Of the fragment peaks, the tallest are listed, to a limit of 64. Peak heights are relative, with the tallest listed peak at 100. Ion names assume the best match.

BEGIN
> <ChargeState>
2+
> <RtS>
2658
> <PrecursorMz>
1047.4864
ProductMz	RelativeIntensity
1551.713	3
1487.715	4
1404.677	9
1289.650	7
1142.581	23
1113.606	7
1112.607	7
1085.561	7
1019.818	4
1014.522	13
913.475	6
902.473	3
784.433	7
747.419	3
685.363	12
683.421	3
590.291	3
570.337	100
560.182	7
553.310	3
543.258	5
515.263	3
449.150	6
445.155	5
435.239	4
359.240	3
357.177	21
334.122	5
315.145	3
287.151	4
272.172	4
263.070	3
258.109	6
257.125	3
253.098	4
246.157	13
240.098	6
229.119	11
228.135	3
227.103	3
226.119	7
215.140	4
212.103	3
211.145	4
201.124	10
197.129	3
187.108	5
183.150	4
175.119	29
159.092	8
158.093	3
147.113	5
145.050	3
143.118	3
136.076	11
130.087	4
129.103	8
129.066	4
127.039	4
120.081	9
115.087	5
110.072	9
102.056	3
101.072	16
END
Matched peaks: [(175.119, "y1 +R"), (246.157, "y2 +A"), (359.240, "y3 +I"), (570.337, "y5 +PN"), (685.363, "y6 +D"), (784.433, "y7 +V"), (913.475, "y8 +E"), (1014.522, "y9 +T"), (1085.561, "y10 +A"), (1142.581, "y11 +G"), (1289.650, "y12 +F"), (1404.677, "y13 +D"), (1551.713, "y14 +M(ox)"), (229.119, "b2 +VE"), (357.177, "b3 +Q"), (543.258, "b4 +W"), (158.093, "y1-NH3"), (553.310, "y5-NH3"), (1487.715, "y14-CH4SO"), (201.124, "a2"), (515.263, "a4"), (129.066, "int GA"), (212.103, "int PN"), (228.135, "int NI"), (240.098, "int EQ-H2O"), (258.109, "int EQ"), (263.070, "int M(ox)D"), (287.151, "int QW-CO"), (315.145, "int QW"), (334.122, "int WM(ox)"), (449.150, "int WM(ox)D"), (101.072, "imm(Q)"), (102.056, "imm(E)"), (120.081, "imm(F)"), (159.092, "imm(W)")]
Top hit: VEQWM(ox)DFGATEVDPNIAR [confident]
Modified residues: oxidation on M5 | Theoretical neutral mass: 2092.9524 Da | Share of listed intensity explained: 73% | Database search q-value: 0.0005 | Measured neutral mass: 2092.958 Da | Residues whose order the peaks leave open: V1-E2, P14-N15

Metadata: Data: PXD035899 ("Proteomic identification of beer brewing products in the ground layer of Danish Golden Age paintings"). Canvas samples extracted in GuHCl/TCEP/CAA/Tris at 80°C, LysC then trypsin digestion, C18 stage-tip cleanup; nanoLC C18 77 min gradient, DDA on Q Exactive HF (pilot top12, main top10) or Q Exactive HF-X. Conditions of this sample: material: painting ground layer (canvas). Digested with trypsin. Run on Q Exactive HF, fragmented with HCD.